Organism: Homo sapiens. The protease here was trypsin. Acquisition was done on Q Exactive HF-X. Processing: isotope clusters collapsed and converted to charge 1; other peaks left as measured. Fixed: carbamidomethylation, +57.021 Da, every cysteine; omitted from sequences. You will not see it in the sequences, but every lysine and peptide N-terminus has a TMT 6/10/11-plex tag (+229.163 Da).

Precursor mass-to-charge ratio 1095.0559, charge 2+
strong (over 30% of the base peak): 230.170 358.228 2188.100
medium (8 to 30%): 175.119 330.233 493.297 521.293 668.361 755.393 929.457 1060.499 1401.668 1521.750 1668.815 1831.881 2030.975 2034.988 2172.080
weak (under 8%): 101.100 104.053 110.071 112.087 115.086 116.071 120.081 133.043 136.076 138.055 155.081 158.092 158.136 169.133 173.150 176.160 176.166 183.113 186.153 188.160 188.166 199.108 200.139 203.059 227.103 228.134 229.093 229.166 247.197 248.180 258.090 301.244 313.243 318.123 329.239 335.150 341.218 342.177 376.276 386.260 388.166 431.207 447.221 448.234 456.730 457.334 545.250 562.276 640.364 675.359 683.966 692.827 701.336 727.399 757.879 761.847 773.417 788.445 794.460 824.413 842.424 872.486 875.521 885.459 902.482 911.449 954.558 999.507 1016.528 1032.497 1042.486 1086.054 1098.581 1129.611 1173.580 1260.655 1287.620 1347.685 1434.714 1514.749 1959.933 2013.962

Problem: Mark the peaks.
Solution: y1 (175.12); y2 (335.15); y3 (448.23); y4 (562.28); y5 (675.36); y6 (788.45); y7 (902.48); y8 (1016.53); y9 (1129.61); y10 (1260.66); y11 (1347.69); y12 (1434.71); y13 (1521.75); y14 (1668.82); y15 (1831.88); b1 (358.23); b2 (521.29); b3 (668.36); b4 (755.39); b5 (842.42); b6 (929.46); b7 (1060.50); b8 (1173.58); b9 (1287.62); b10 (1401.67); b11 (1514.75); y1-NH3 (158.09); y2-NH3 (318.12); y3-NH3 (431.21); y4-NH3 (545.25); y7-NH3 (885.46); y8-NH3 (999.51); b5-H2O (824.41); b6-H2O (911.45); b7-H2O (1042.49); a1 (330.23); a2 (493.30); a3 (640.36); a4 (727.40); a7 (1032.50); parent-H2O++ (1086.05); internal LN-CO (200.14); internal LN (228.13); internal NN (229.09); internal NII (341.22); internal LNN (342.18); internal NLC (388.17); immonium M (104.05); immonium R-NH3 (112.09); immonium F (120.08); immonium C(cam) (133.04); immonium Y (136.08); whole tag (230.17)

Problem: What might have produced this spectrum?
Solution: QYFSSSMLNNIINLCR - 99%

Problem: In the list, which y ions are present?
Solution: y1, y2, y3, y4, y5, y6, y7, y8, y9, y10, y11, y12, y13, y14 and y15.

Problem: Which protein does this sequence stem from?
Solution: Plakophilin-1 (PKP1, Q13835), residues 678 to 693.

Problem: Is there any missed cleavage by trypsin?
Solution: Missed sites: 0.

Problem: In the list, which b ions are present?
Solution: b1, b2, b3, b4, b5, b6, b7, b8, b9, b10 and b11.